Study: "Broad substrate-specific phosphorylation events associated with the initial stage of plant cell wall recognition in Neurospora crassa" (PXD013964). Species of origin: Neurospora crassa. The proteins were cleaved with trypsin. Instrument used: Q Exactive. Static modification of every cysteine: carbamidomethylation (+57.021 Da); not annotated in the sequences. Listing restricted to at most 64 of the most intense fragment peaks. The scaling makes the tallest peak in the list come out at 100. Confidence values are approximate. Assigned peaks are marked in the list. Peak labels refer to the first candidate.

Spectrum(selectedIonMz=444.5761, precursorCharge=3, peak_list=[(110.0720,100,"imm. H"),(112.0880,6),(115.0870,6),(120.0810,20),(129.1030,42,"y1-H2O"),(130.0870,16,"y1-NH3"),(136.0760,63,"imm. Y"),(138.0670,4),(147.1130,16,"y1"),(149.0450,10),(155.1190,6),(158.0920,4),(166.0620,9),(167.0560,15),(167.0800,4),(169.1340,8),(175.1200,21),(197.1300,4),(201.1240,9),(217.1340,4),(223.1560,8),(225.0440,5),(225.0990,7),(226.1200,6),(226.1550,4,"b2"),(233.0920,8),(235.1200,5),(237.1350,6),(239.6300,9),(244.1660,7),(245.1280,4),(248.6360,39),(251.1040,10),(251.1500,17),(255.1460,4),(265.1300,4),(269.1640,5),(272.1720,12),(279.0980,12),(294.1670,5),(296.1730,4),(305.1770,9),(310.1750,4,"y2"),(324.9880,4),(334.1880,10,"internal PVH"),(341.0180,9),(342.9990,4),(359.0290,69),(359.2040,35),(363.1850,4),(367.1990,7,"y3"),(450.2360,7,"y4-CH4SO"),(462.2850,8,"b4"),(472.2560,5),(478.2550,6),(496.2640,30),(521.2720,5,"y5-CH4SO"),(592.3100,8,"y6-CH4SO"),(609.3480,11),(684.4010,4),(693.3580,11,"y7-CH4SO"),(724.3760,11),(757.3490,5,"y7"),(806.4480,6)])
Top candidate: KPVHLTAAM(ox)GYK
Match probability: 0.99
Mods: oxidation on M9 | Molecular formula: C60H98N16O16S | Precursor error: -0.2 ppm | Matched intensity: 37% | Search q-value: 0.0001 | Protein's organism: Neurospora crassa | Order not fixed by the main ion series: K1-P2, V3-H4, T6-M9